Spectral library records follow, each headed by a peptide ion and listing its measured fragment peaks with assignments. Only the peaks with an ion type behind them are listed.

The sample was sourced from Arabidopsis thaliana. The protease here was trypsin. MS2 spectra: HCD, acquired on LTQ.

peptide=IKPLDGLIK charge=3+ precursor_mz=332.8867
129.10 100 y1-18
130.09 40 y1-17
147.11 67 y1
260.20 33 y2
286.14 9 int LDG
311.24 11 a3
326.17 13 int PLD
378.24 15 y7(2+)
430.30 16 y4
433.77 9 y8-17(2+)
442.28 21 y8(2+)
454.27 8 int KPLD
496.27 9 int PLDGL
545.33 12 y5
658.41 9 y6
737.45 8 b7
755.47 25 y7
Estimated confidence: high

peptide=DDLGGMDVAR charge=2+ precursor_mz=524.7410
175.12 33 y1
203.07 20 a2
231.06 32 b2
345.22 16 y3
460.25 11 y4
648.31 40 y6
705.33 100 y7
818.42 13 y8
Estimated confidence: high

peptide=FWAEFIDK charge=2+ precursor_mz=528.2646
120.08 100 Imm-F
129.10 25 y1-18
130.09 12 y1-17
147.11 22 y1
159.09 19 Imm-W
262.14 19 y2
306.16 31 a2
334.15 13 b2
348.15 14 int AEF
375.23 14 y3
522.29 10 y4
722.37 44 y6
908.45 9 y7
Estimated confidence: high

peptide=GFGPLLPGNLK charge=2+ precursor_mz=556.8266
120.08 40 Imm-F
129.10 15 y1-18
147.11 14 y1
177.10 35 a2
205.10 17 b2
268.17 28 int GPL
426.27 16 y8(2+)
528.31 100 y5
547.82 12 prec-18(2+)
641.40 28 y6
754.48 9 y7
908.55 14 y9
Estimated confidence: high